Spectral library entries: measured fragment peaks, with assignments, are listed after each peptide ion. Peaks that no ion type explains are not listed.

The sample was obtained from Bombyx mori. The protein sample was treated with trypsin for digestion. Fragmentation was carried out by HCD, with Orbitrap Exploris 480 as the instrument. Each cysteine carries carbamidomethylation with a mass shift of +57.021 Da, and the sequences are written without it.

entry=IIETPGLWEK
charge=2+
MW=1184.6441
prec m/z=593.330
mass	I	assignment
129.10	0.17	y1-18
130.09	0.06	y1-17
147.11	0.16	y1
155.08	0.07	int. PG
159.09	0.07	immonium W
199.18	1.00	a2
215.14	0.07	int. IE-28
227.18	0.33	b2
243.13	0.09	int. IE
258.15	0.07	y2-18
268.17	0.13	int. PGL
276.16	0.05	y2
316.13	0.04	int. WE
356.22	0.05	b3
365.20	0.05	y6(2+)
454.25	0.07	int. PGLW
462.24	0.29	y3
575.32	0.06	y4
583.29	0.11	int. PGLWE
632.34	0.08	y5
729.40	0.63	y6
830.44	0.20	y7
941.48	0.12	y8-18
959.49	0.26	y8
END
Est. probability: 99%

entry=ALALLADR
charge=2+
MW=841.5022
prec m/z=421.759
mass	I	assignment
157.13	1.00	a2
175.12	0.38	y1
185.13	0.51	b2
256.17	0.15	b3
344.16	0.04	y3-17
361.18	0.12	y3
474.27	0.31	y4
587.35	0.28	y5
658.39	0.62	y6
END
Est. probability: 99%

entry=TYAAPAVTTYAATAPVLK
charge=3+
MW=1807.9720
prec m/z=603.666
mass	I	assignment
169.10	0.30	int. AP
169.13	0.09	int. PV-28
173.09	0.04	int. AT
197.13	0.13	int. PV
207.11	0.08	int. YA-28
235.11	0.08	int. YA
237.12	1.00	a2
240.13	0.08	int. AAP
260.20	0.18	y2
265.12	0.37	b2
268.17	0.21	int. PAV
310.21	0.09	int. PVL
311.17	0.06	int. AAPA
336.16	0.26	b3
339.20	0.04	int. APAV
369.21	0.09	int. PAVT
379.20	0.06	a4
407.19	0.09	b4
456.32	0.48	y4
527.36	0.13	y5
557.27	0.04	b6-18
575.28	0.12	b6
628.41	0.19	y6
656.34	0.04	b7-18
674.35	0.07	b7
699.44	0.29	y7
752.47	0.04	y8-18
757.39	0.05	b8-18
770.48	0.30	y8
858.44	0.04	b9-18
933.55	0.10	y9
1034.59	0.06	y10
1135.65	0.06	y11
END
Est. probability: 99%

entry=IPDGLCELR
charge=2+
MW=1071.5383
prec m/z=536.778
mass	I	assignment
158.09	0.11	y1-17
175.12	0.50	y1
183.15	0.12	a2
270.11	0.19	int. PDG
288.20	0.21	y2
471.23	0.14	y8-18(2+)
480.24	0.91	y8(2+)
577.28	0.33	y4
747.38	0.73	y6
862.41	1.00	y7
959.46	0.56	y8
END
Est. probability: 99%

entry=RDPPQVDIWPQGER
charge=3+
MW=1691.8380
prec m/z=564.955
mass	I	assignment
159.09	0.77	immonium W
175.12	0.21	y1
215.10	0.07	int. VD
226.12	0.11	int. PQ
233.62	0.06	b4(2+)
272.14	0.21	b2
293.65	0.19	y5(2+)
297.65	0.10	b5(2+)
361.18	0.08	y3
369.19	0.18	b3
489.24	0.09	y4
569.27	0.07	y5-17
586.30	1.00	y5
594.30	0.31	b5
693.36	0.07	b6
702.36	0.15	y12-18(2+)
772.38	0.33	y6
808.40	0.76	b7
885.46	0.12	y7
921.48	0.24	b8
1000.49	0.12	y8
1099.56	0.05	y9
END
Est. probability: 99%